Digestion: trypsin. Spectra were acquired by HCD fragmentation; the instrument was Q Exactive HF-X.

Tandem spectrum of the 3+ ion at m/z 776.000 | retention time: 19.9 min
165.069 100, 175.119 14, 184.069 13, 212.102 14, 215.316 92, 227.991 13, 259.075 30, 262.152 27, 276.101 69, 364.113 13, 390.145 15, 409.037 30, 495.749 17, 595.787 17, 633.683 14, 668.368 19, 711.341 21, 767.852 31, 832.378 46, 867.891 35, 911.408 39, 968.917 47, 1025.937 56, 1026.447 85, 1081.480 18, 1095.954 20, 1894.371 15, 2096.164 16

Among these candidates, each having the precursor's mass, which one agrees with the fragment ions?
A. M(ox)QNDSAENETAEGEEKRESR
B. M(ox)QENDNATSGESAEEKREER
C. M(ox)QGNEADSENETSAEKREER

Answer: A
Ion matches (b and y): 12 for A, 3 for B and 3 for C.

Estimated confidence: 99%
Fragment assignments: 1026.447: y18(2+) iso1 | 276.101: b2 | 1025.937: y18(2+) | 968.917: y17(2+) | 832.378: y14(2+) | 911.408: y16(2+) | 867.891: y15(2+) | 767.852: y13(2+) | 259.075: b2-NH3 | 262.152: y2 | 1081.480: y19-NH3(2+) | 495.749: y8(2+) | 595.787: y10(2+) | 390.145: b3 | 175.119: y1 | 212.102: b2-CH4SO